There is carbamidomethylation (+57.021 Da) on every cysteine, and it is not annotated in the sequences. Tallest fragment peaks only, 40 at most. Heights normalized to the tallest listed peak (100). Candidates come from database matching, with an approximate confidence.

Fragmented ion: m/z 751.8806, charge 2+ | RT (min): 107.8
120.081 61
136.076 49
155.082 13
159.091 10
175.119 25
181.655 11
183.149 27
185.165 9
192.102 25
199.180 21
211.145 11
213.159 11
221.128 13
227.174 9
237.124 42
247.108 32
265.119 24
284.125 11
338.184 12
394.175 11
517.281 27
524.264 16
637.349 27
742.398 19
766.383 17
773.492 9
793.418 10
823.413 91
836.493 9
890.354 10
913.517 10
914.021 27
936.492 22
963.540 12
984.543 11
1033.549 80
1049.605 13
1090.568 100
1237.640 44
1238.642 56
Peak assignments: 175.12 -> y1 +R, 338.18 -> y2 +Y, 524.26 -> y3 +W, 637.35 -> y4 +L, 766.38 -> y5 +E, 823.41 -> y6 +G, 936.49 -> y7 +I, 1033.55 -> y8 +P, 517.28 -> y8 2+, 1090.57 -> y9 +G, 1237.64 -> y10 +F, 265.12 -> b2 +YT, 247.11 -> b2-H2O, 394.18 -> b3-H2O, 237.12 -> a2, 155.08 -> internal-GP, 183.15 -> internal-PI-CO, 211.15 -> internal-PI, 120.08 -> imm(F), 136.08 -> imm(Y), 159.09 -> imm(W), 1238.64 -> y10 isotope
Candidate: YTFGPIGELWYR via the M+1 peak
Certainty: fairly high
Elemental formula: C74H100N16O18
Calculated mass: 1500.7402 Da
Precursor neutral mass: 1501.747 Da (M+1 peak)
Order not fixed by the main ion series: Y1-T2

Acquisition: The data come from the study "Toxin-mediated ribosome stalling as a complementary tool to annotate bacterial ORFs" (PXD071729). The sample was sourced from Mycobacterium tuberculosis H37Rv. The peptides result from digestion with trypsin. MS used: Orbitrap Eclipse.